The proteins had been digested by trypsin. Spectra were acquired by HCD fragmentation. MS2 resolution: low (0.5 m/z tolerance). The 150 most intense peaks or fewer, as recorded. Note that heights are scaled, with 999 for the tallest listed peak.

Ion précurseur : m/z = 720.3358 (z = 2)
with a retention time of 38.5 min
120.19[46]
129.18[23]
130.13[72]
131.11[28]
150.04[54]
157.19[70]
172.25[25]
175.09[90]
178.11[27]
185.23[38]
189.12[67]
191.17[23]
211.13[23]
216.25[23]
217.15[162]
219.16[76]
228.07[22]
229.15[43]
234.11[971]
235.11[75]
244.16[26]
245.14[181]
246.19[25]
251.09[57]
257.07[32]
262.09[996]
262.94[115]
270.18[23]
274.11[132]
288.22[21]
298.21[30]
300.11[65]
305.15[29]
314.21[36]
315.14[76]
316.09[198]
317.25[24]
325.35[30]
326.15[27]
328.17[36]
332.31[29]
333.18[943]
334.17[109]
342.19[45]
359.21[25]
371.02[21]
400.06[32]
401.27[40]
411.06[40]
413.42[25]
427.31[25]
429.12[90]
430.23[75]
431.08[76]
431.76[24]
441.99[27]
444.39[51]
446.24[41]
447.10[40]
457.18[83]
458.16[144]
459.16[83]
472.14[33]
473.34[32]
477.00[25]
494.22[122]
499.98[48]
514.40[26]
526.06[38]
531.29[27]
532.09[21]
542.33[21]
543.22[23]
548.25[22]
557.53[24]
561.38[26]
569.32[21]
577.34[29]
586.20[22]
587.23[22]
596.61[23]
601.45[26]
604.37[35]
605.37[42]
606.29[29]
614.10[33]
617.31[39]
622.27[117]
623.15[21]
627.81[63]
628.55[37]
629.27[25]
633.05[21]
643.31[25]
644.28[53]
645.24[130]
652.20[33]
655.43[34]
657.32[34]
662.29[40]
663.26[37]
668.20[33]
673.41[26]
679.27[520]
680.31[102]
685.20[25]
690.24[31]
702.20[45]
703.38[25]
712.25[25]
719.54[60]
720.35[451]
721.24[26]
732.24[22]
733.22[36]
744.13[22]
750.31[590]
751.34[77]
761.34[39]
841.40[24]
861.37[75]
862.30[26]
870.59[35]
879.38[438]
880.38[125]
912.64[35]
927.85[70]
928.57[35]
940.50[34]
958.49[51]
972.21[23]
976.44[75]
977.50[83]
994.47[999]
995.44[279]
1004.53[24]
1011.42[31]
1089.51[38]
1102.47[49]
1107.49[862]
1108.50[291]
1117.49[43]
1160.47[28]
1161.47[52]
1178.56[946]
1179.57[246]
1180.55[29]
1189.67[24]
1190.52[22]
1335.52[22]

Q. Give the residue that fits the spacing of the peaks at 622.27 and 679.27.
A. A residue mass of 57.02, that of glycine (G), matches the observed gap of 57.00.

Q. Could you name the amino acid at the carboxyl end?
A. Methionine, M.

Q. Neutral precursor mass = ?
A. 1438.657 Da, found by subtracting 1.00728 from the m/z and multiplying the difference by 2.

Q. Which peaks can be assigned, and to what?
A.
150.04	y1
251.09	y2
494.22	y4
622.27	y5
679.27	y6
750.31	y7
879.38	y8
994.47	y9
1107.49	y10
1178.56	y11
262.09	b2
333.18	b3
446.24	b4
690.24	b6
761.34	b7
1102.47	b10
861.37	y8-H2O
976.44	y9-H2O
1089.51	y10-H2O
244.16	b2-H2O
245.14	b2-NH3
315.14	b3-H2O
316.09	b3-NH3
429.12	b4-NH3
543.22	b5-H2O
234.11	a2
305.15	a3
623.15	y5 iso1
680.31	y6 iso1
751.34	y7 iso1
880.38	y8 iso1
995.44	y9 iso1
1108.50	y10 iso1
1179.57	y11 iso1

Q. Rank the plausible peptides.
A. NFALDEAGQRSTM, probability 99%

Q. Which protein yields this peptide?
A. Plasma membrane ascorbate-dependent reductase CYBRD1 (A0A481BNG1), residues 329 to 341 (not unique: other genes encoding it, 3).

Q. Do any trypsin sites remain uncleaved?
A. 1 left uncut: after R10.

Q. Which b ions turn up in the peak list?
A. b2, b3, b4, b6, b7 and b10.

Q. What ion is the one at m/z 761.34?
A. m/z 761.34 is b7: the first 7 residues (NFALDEA), charge 1+.